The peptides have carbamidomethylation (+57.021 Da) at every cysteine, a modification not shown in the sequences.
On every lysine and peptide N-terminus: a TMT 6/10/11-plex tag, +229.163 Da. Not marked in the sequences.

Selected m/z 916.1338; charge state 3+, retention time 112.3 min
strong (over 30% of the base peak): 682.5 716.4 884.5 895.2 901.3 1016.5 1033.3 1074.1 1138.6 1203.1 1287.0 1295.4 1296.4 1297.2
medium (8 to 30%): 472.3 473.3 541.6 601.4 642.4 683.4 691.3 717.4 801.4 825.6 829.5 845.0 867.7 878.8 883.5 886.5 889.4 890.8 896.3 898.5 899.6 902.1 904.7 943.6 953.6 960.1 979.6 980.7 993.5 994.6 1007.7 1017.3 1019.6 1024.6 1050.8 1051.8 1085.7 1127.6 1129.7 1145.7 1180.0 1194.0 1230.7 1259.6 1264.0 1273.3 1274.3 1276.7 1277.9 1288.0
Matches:
  LEEDINS[Formyl]SMTNSTAASRPPVTLR - more likely than not, 75%
  LEEDINSS[Formyl]MTNSTAASRPPVTLR - less likely, 15%
Protein match: Poly(rC)-binding protein 1 (PCBP1, Q15365)
Location: 79-101
Peak annotations (best match):
682.5 y6+
845.0 y16++
1016.5 y19++
472.3 b2+
601.4 b3+
716.4 b4+
829.5 b5+
943.6 b6+
1145.7 b8+
1276.7 b9+
1033.3 b17++
1287.0 b22++
1127.6 b8-H2O+
1259.6 b9-NH3+
801.4 y15++ or a5+
683.4 y6+ iso1
717.4 b4+ iso1

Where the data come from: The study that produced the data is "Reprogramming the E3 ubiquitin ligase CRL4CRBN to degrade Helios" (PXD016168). The sample analysed here came from Homo sapiens. The study develops small-molecule molecular glues that reprogram the CRL4-CRBN E3 ligase to degrade the Treg transcription factor Helios. Global proteomics in Jurkat cells treated with DMSO (triplicate) or 1 µM of compound ALV1 or ALV2 for 4 hours assesses degradation selectivity, with all conditions multiplexed in one TMT 11-plex pool analysed as 24 fractions. Conditions of this sample: run type: fraction series; strain: Jurkat; material: cells; health: T-cell acute lymphoblastic leukemia cell line; time: 4 hours; tmt channels: vehicle (DMSO) x3, ALV1 1 µM, ALV2 1 µM; fraction: 14. Digest: trypsin. Setup: Orbitrap Fusion Lumos, CID. Expect fragment mass errors of up to 0.5 m/z.